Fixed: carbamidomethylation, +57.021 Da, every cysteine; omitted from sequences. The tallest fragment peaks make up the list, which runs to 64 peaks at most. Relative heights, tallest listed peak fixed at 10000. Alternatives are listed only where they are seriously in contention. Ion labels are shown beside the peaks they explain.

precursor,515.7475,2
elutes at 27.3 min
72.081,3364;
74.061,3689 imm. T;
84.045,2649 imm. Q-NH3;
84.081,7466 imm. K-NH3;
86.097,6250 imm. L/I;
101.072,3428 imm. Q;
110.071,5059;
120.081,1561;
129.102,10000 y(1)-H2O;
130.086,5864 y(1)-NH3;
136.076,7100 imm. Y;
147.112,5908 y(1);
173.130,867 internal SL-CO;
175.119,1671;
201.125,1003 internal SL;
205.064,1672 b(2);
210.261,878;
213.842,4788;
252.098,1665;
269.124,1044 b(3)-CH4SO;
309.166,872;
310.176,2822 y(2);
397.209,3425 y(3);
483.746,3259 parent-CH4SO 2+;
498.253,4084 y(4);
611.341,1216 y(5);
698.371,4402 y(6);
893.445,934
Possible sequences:
1. M(ox)GQSLTSYK - secure
Modifications: oxidation on M1
Chemical formula: C43H71N11O16S
Intensity explained: 79%
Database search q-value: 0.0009
Order not shown by the fragments: M1-G2

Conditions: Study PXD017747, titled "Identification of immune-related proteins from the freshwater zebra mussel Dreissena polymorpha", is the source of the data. Derived from Dreissena polymorpha. Proteolytic enzyme: trypsin. The instrument was Q Exactive HF.